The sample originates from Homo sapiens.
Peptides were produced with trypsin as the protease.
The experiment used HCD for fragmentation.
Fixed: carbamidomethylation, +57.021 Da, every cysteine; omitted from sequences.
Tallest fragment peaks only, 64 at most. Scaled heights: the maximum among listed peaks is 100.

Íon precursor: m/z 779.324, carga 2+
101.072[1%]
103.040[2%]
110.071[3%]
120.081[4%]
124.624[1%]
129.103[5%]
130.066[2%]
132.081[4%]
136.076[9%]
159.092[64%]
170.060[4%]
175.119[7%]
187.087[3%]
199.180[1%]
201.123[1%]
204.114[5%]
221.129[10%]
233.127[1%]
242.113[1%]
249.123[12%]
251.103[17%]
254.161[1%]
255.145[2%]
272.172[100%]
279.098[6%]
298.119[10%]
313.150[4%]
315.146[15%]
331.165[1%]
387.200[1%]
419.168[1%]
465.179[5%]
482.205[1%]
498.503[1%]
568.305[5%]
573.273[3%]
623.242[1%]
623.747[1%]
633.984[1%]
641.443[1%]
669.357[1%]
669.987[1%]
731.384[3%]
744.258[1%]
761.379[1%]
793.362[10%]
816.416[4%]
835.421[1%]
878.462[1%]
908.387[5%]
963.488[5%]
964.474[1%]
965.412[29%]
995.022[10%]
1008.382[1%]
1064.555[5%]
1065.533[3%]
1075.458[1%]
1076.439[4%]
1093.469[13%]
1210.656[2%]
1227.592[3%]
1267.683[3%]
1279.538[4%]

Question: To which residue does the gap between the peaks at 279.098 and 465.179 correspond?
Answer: The interval measures 186.081 and matches tryptophan (W), residue mass 186.079.

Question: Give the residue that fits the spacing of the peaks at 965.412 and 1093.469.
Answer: The difference is 128.057, which corresponds to glutamine (Q), residue mass 128.059.

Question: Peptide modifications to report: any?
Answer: Reportable modification: yes; deamidation on N6.

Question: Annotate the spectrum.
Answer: 272.172 y2; 159.092 immonium W; 965.412 y8; 251.103 a2; 315.146 int. WQ; 1093.469 y9; 793.362 y6; 136.076 immonium Y; 175.119 y1; 279.098 b2; 465.179 b3; 908.387 y7; 1279.538 y10; 1076.439 y9-17; 573.273 y4; 255.145 y2-17; 387.200 y3; 1075.458 y9-18; 101.072 immonium Q; 254.161 y2-18

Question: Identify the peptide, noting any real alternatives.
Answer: {"DYWQGN(deam)GYWDPR": 0.99}

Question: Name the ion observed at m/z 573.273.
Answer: The signal at m/z 573.273 corresponds to y4, namely the last 4 residues (WDPR), charge 1+.